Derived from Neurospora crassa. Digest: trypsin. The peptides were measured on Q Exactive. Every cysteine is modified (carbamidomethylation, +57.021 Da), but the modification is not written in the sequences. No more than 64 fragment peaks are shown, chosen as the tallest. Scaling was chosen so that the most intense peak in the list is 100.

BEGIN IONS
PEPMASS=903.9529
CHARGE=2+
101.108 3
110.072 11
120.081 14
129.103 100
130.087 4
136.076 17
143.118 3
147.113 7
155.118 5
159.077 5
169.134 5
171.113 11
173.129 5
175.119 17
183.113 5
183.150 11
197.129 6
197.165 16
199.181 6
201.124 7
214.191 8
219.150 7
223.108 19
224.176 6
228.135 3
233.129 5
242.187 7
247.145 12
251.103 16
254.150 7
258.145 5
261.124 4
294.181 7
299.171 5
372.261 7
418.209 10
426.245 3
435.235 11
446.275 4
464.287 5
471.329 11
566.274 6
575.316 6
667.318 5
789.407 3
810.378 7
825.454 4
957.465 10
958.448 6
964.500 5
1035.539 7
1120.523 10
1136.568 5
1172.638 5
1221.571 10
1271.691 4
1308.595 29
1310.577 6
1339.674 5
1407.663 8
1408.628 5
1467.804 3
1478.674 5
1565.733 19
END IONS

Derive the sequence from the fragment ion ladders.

The precursor ion at m/z 903.9529 carries charge 2+, so its neutral mass is 1805.891 Da.

The y series is read from the C-terminus and starts from water plus a proton (19.018):
y1 175.119: +156.101 = R
y3 435.235: +260.116 = perhaps L/I + M(+15.99), or P + Y (order unknown)
y4 566.274: +131.039 = M
y5 667.318: +101.044 = T
y6 810.378: +143.060 = E(+14.02)
y7 957.465: +147.087 = F
y8 1120.523: +163.058 = Y
y9 1221.571: +101.048 = T
y10 1308.595: +87.024 = S
y11 1407.663: +99.068 = V
y13 1565.733: +158.070 = perhaps A + S, or G + T (order unknown)
From the end of the y ladder to the whole peptide (MH+): 241.17 = perhaps K + L/I (order unknown)

So far the sequence reads [241.17 Da][158.070 Da]VSTYFE[Methyl]TM[260.116 Da]R, with masses in place of the unread parts.

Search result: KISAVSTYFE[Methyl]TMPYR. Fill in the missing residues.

241.17 = KI (calculated 241.179)
158.070 = SA (calculated 158.069)
260.116 = PY (calculated 260.116)
The whole peptide comes to 1805.902 Da, against 1805.891 measured.

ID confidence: 0.90
Marked peaks: y10 (1308.595); y13 (1565.733); Imm-Y (136.076); y1 (175.119); Imm-F (120.081); y3 (435.235); y7 (957.465); y8 (1120.523); y3-NH3 (418.209); y9 (1221.571); a2 (214.191); y11 (1407.663); b2 (242.187); y6 (810.378); y4 (566.274); b2-H2O (224.176); y5 (667.318); y12 (1478.674); SAV internal (258.145); a1 (101.108)